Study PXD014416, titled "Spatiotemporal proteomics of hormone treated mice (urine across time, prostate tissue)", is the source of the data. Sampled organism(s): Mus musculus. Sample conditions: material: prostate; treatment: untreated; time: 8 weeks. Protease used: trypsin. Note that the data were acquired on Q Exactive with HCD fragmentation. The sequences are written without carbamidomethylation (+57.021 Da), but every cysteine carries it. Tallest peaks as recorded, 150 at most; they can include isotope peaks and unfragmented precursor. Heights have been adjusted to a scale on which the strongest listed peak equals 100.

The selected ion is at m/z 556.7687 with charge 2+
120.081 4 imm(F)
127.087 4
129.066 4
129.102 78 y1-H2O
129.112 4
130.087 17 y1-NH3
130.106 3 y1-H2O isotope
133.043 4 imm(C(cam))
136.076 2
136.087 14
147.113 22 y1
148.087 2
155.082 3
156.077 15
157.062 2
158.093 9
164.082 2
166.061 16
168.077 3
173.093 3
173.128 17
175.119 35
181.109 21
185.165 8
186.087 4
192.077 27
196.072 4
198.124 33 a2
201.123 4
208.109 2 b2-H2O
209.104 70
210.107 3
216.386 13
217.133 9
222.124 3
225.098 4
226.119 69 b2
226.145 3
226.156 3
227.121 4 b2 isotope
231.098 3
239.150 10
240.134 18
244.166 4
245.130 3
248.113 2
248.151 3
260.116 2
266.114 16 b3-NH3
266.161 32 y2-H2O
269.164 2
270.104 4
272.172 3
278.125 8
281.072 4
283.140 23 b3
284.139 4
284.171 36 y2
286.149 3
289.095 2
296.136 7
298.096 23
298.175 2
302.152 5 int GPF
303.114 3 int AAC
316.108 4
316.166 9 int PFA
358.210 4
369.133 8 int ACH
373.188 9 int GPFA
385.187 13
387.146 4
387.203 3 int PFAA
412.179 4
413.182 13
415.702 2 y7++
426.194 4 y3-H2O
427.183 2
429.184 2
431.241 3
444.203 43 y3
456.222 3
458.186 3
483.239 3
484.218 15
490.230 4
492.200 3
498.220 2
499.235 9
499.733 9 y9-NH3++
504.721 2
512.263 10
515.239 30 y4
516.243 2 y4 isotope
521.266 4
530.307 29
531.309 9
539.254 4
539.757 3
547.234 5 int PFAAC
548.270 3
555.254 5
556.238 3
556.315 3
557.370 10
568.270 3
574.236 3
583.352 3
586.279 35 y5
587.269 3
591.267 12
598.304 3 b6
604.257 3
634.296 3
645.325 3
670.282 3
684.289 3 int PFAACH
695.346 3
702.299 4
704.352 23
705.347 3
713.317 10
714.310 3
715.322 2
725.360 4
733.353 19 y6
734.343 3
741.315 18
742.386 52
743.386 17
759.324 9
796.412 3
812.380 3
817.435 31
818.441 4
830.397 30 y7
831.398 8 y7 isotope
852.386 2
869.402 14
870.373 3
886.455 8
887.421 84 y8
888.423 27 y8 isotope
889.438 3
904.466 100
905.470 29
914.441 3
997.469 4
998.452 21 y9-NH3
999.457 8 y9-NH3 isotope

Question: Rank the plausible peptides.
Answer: PQGPFAACHK (prob. 99%)

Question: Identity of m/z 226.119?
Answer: That peak, m/z 226.119, is b2: the first 2 residues (PQ), charge 1+.

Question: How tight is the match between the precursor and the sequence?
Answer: Expected m/z 556.7689; deviation -0.4 ppm.

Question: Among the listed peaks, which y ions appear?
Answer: y1, y2, y3, y4, y5, y6, y7 and y8.